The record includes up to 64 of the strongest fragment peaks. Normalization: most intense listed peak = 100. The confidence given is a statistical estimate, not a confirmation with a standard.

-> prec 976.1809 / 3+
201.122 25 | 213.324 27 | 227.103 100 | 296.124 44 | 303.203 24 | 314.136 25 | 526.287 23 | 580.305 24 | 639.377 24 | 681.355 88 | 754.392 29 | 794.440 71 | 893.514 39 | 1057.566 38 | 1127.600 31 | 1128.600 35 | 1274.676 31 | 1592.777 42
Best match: DLPESIVIVGAGAIGMEFAYVLTNYGVK
Match probability: 90%
Also possible: none found
PTMs: none | Monoisotopic mass: 2925.5198 Da | Mass error: +0.4 ppm | Matched intensity: 82% | Bonds covered: 8 of 27 | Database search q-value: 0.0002
Peaks accounted for:
201.122 25 a2 | 213.324 27 ? | 227.103 100 int PE | 296.124 44 int PES-H2O | 303.203 24 y3 | 314.136 25 int PES | 526.287 23 int PESIV | 580.305 24 y5 | 639.377 24 ? | 681.355 88 y6 | 754.392 29 b7 | 794.440 71 y7 | 893.514 39 y8 | 1057.566 38 ? | 1127.600 31 y10 | 1128.600 35 y10 13C | 1274.676 31 y11 | 1592.777 42 ?

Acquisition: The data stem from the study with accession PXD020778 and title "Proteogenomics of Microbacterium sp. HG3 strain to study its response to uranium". The biological material was derived from Microbacterium sp. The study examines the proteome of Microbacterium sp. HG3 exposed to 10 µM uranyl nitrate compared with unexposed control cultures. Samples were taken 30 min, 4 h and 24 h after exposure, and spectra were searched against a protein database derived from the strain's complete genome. Experimental condition: strain: HG3. Digested with trypsin. Data acquired on Q Exactive HF.